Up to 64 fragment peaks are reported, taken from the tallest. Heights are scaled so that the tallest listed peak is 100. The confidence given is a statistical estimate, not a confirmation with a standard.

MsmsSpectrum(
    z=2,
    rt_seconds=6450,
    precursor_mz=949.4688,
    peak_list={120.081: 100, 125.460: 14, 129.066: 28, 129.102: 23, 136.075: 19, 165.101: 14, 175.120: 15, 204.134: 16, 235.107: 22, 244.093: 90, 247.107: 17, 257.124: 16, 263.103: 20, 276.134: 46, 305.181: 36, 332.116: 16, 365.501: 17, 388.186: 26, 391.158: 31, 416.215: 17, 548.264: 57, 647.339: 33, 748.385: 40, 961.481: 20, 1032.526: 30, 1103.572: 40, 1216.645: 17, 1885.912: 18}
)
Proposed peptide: GADFQYLAANVTVNETGK - 99%
Modified residues: none; Molecular formula: C83H128N22O29; Calculated mass: 1896.9218 Da; Mass error: +0.7 ppm; Explained intensity: 84%; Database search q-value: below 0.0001; Protein: Secreted 5'-nucleotidase (PMI0047, B4F2Y3); Position in protein: 144-161; Protein's organism: Proteus mirabilis; Residues the ladder does not order: G1-A2, Q5-Y6, N10-V11, N14-E15, G17-K18
Labelled peaks:
120.081,imm. F
129.066,b2
129.102,y1-H2O
136.075,imm. Y
204.134,y2
235.107,int(DF-CO)
244.093,b3
257.124,int(AAN)
263.103,int(DF)
276.134,int(FQ)
305.181,y3
391.158,b4
416.215,y4-H2O
548.264,y5
647.339,y6
748.385,y7
961.481,y9
1032.526,y10
1103.572,y11
1216.645,y12

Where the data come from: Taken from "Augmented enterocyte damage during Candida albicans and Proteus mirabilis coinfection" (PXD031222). Species in the dataset: Candida albicans and Proteus mirabilis HI4320. Sample details: strain: HI4320; medium: KBM cell culture medium; treatment: none (unconditioned medium); time: 5 h. The enzyme used for digestion was trypsin. The instrument was Q Exactive HF.